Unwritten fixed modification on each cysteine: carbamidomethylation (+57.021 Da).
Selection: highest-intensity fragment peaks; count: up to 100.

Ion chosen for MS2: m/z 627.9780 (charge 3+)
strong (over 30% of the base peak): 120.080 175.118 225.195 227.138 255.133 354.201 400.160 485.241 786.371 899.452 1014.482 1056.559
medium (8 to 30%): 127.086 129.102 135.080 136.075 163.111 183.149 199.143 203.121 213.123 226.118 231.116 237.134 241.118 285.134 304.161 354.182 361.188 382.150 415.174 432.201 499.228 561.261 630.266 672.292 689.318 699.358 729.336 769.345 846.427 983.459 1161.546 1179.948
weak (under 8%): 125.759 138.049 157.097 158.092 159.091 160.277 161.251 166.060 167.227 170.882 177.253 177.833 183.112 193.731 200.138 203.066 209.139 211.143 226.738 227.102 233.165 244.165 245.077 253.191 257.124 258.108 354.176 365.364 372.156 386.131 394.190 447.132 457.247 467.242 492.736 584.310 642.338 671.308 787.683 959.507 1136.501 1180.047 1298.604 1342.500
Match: [Delta:H(2)C(2)]-IDVMVHFDLPQQEER
Posterior probability: 90%
Alternative assignments: none in contention
Share of listed intensity explained: 60%
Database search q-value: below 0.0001
Protein match: ATPase family AAA domain-containing protein 3B (ATAD3B, Q5T9A4)
Observed mass: 1880.912 Da
Order not shown by the fragments: I1-D2, Q12-E13
Ions assigned:
y6 786.371
b2 255.133
b3 354.201
a2 227.138
imm F 120.080
HFD internal 400.160
y1 175.118
y8 1014.482
y7 899.452
b4 485.241
y9 1161.546
y4 561.261
PQ internal 226.118
y2 304.161
y5 689.318
VH internal 237.134
y5-NH3 672.292
LP-CO internal 183.149
y6-NH3 769.345
b6^2 361.188
VM-CO internal 203.121
b8 983.459
VM internal 231.116
y8-NH3^2 499.228
HF internal 285.134
PQQ internal 354.176
VH-CO internal 209.139
QE internal 258.108
y10 1298.604
LP internal 211.143
y1-NH3 158.092
y5-H2O 671.308
VMVH internal 467.242
a4 457.247
b5 584.310
QQ internal 257.124

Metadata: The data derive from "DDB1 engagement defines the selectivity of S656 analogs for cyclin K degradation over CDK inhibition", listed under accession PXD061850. This sample is of Homo sapiens origin. The sample: strain: OCI-AML5; material: cells. Peptides were produced with trypsin as the protease. Acquired on Q Exactive HF with HCD.